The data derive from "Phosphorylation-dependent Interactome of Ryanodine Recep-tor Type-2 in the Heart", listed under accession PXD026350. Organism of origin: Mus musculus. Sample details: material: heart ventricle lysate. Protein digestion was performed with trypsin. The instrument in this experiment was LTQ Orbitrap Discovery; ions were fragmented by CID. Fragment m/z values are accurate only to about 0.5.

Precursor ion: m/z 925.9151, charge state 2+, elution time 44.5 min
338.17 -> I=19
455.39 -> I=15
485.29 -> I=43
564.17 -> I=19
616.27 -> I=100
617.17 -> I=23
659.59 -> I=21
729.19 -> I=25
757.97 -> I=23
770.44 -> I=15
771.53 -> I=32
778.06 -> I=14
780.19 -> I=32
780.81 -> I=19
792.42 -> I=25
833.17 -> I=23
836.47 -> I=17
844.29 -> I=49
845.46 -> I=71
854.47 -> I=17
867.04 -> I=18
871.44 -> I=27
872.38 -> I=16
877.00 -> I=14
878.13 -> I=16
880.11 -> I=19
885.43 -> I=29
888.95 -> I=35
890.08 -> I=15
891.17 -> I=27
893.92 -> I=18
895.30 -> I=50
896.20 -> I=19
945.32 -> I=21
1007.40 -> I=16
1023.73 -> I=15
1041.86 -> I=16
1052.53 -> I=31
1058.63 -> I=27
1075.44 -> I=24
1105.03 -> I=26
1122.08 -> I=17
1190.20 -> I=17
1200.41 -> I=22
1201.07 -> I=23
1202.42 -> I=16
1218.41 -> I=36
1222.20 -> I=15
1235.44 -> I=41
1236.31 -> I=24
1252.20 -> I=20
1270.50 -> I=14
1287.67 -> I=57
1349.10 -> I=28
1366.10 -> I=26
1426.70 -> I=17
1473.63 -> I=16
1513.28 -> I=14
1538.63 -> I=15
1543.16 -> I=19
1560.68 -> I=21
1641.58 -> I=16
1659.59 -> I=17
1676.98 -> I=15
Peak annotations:
616.27 y(4)
1287.67 y(10)
844.29 y(6)
485.29 y(3)
1235.44 b(11)
1218.41 b(11)-NH3
780.19 y(13)(2+)
771.53 y(13)-H2O(2+)
792.42 b(7)
729.19 y(5)
1236.31 b(11) 13C
617.17 y(4) 13C
945.32 y(7)
564.17 b(5)
338.17 y(2)
1659.59 b(14)-NH3
1007.40 b(9)
1270.50 y(10)-NH3
Suggested sequence: [Carbamidomethyl]-SFGSQNNNTDIMFYR (moderate, 75%)
Precursor neutral mass: 1849.816 Da